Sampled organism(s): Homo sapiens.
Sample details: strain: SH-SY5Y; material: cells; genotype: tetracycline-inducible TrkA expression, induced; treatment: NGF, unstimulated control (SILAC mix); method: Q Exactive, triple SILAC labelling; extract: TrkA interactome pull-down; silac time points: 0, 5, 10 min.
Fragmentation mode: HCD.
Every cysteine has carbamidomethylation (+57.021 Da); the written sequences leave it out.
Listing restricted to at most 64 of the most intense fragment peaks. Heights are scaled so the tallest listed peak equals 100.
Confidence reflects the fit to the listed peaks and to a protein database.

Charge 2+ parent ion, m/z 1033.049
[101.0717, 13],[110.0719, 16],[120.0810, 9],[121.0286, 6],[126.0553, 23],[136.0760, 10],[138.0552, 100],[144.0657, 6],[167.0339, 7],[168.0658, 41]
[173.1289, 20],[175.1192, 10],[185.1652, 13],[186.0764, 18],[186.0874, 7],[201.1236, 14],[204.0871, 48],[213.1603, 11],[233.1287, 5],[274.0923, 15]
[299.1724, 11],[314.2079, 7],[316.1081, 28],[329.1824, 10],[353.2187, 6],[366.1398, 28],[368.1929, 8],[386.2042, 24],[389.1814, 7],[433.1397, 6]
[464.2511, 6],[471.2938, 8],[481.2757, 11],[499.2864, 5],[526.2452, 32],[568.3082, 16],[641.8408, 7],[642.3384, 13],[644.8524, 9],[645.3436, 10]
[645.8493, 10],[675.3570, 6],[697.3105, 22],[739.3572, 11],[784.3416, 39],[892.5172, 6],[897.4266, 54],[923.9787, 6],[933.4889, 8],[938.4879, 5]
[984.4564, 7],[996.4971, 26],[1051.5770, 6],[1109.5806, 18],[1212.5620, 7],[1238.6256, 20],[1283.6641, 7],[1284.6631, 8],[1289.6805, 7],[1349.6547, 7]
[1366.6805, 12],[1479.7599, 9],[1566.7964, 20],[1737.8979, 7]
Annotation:
mz,ion
101.0717,immonium Q
110.0719,immonium H
173.1289,a2
185.1652,internal LV-CO
186.0874,internal QG
201.1236,b2
213.1603,internal LV
299.1724,internal QGL
314.2079,internal LSL
316.1081,y2
329.1824,b3
368.1929,b4-H2O
386.2042,b4
471.2938,a5
481.2757,b5-H2O
499.2864,b5
526.2452,y4
568.3082,b6-H2O
697.3105,y6
784.3416,y7
897.4266,y8
923.9787,y17-H2O++
938.4879,b9-H2O
996.4971,y9
1051.5770,b10-H2O
1109.5806,y10
1238.6256,y11
1349.6547,y12-NH3
1366.6805,y12
1479.7599,y13
1566.7964,y14
Candidate: TVQGLSLQELVLSGNPLHC - 0.99
Share of listed intensity explained: 51%
From protein: High affinity nerve growth factor receptor (NTRK1, P04629)
Species: Homo sapiens